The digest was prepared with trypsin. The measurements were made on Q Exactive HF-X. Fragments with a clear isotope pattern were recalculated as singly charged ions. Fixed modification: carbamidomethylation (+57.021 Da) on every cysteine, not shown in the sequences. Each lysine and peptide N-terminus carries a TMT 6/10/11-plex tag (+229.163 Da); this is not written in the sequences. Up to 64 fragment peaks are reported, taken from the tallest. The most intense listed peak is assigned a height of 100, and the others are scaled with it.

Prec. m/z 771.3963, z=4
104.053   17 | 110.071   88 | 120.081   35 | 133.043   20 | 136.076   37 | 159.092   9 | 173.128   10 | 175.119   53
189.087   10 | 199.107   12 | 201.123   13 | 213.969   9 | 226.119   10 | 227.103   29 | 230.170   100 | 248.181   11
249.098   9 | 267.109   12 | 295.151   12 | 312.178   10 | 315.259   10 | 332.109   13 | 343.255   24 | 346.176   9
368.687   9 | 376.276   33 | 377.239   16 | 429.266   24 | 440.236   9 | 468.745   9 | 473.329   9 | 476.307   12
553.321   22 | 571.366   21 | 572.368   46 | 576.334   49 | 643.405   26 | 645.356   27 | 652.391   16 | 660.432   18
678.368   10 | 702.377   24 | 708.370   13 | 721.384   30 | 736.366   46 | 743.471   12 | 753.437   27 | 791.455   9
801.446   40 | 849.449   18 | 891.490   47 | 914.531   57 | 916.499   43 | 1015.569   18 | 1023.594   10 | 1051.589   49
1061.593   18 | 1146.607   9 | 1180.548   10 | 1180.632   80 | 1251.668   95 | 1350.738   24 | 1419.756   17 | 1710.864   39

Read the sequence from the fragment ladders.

Precursor: m/z 771.3963; charge: 4+; neutral mass: 3081.556 Da.

In the y series, reading runs from the C-terminus and begins at water plus a proton (19.018):
y1 175.119: +156.101 = R
y2 312.178: +137.059 = H
y3 440.236: +128.058 = Q
y4 553.321: +113.085 = L/I
y5 652.391: +99.070 = V
y6 753.437: +101.046 = T
y7 916.499: +163.062 = Y
y8 1015.569: +99.070 = V
y9 1146.607: +131.038 = M
Intact peptide (MH+) less the final y ion: 1935.96 = residues not identified by this step

The b series is read from the N-terminus and starts from a proton (1.007):
b? 702.377: +701.370 = residues not identified by this step
b? 801.446: +99.069 = V
b? 914.531: +113.085 = L/I
b? 1051.589: +137.058 = H
b? 1180.632: +129.043 = E
b? 1251.668: +71.036 = A
b? 1350.738: +99.070 = V
b? 1710.864: +360.126 = residues not identified by this step

Joining the ladders at b 1710.864 and y 1146.607: 226.10 = maybe E + P; order not shown

Putting the steps together: <701.370>VLHEAV<360.126><226.10>MVYTVLQHR. This is not a full sequence. L is written for L/I.

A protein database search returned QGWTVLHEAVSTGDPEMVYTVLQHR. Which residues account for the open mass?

701.370 = (tmt)-QGWT (calculated 701.370)
360.126 = STGD (calculated 360.128)
226.10 = PE (calculated 226.095)
The whole peptide comes to 3081.554 Da, against 3081.556 measured.

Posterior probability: 98%
Fragment annotation:
104.05 → imm(M)
110.07 → imm(H)
136.08 → imm(Y)
159.09 → imm(W)
173.13 → int(TV-CO)
175.12 → y1
189.09 → int(ST)
199.11 → int(PE-CO)
201.12 → int(TV)
227.10 → int(PE)
230.17 → intact tag
249.10 → int(HE-H2O)
267.11 → int(HE)
295.15 → y2-NH3
312.18 → y2
440.24 → y3
553.32 → y4
652.39 → y5
702.38 → b4
753.44 → y6
801.45 → b5
914.53 → b6
916.50 → y7
1015.57 → y8
1023.59 → a7
1051.59 → b7
1146.61 → y9
1180.63 → b8
1251.67 → b9
1350.74 → b10
1419.76 → b11-H2O
1710.86 → b14